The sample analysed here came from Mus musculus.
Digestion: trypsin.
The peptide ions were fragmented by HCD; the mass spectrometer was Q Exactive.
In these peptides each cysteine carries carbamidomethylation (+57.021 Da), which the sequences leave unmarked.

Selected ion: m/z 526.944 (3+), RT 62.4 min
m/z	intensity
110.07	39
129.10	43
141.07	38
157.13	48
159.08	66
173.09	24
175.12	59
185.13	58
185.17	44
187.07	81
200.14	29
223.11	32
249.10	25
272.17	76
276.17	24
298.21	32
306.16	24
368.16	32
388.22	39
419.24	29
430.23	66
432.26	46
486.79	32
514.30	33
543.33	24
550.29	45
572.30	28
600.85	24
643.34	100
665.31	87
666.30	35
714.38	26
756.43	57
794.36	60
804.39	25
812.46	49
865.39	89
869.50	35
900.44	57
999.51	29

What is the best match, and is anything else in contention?
VLTEHVADAELEPR, 99%

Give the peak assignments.
110.07 is imm(H); 175.12 is y1+; 185.17 is a2+; 272.17 is y2+; 368.16 is internal TEH; 514.30 is y4+; 643.34 is y5+; 714.38 is y6+; 900.44 is y8+; 999.51 is y9+
Further peaks fit a co-eluting peptide: AIILAAAPGEK, charge 2, m/z 527.32; its peaks: 185.13 is b2+; 298.21 is b3+; 430.23 is y4+; 572.30 is y6+; 756.43 is y8+